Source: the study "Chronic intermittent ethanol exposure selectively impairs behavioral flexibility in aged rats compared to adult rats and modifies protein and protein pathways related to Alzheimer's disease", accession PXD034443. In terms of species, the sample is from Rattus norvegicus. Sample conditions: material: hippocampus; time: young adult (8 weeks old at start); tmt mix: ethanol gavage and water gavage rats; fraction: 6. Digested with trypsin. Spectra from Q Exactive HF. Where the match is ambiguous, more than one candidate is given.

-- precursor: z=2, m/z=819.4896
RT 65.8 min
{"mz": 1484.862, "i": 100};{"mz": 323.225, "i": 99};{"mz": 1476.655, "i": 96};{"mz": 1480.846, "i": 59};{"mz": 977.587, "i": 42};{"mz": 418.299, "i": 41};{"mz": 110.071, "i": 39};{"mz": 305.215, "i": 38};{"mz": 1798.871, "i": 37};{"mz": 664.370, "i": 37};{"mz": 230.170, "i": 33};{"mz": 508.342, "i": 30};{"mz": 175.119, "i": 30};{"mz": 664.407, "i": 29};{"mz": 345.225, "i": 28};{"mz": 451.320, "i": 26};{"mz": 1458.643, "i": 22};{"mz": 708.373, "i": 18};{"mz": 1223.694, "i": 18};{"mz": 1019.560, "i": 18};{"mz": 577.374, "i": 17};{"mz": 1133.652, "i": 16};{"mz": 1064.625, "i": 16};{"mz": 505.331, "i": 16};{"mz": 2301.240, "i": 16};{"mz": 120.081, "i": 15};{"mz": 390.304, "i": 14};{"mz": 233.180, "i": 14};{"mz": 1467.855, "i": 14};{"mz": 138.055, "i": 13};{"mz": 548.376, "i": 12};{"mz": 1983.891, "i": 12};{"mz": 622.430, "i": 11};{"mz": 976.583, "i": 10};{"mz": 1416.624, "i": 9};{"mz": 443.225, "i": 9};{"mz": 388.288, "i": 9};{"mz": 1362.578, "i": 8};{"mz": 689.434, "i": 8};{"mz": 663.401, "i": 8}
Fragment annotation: 305.215 -> whole tag; 390.304 -> a1; 418.299 -> b1; 451.320 -> y1; 505.331 -> b2; 508.342 -> y2; 548.376 -> a3; 663.401 -> b4; 1133.652 -> y8
Best hit: (tmtpro)-LSASPQELGK(tmtpro) - 0.99
Formula: C60[13C]14H126N14[15N]4O22 | Theoretical neutral mass: 1636.9645 Da | Precursor mass error: +0.1 ppm | Matched intensity: 19% | Protein match: Reticulon-4 (Rtn4, Q9JK11) | Protein positions: 763-772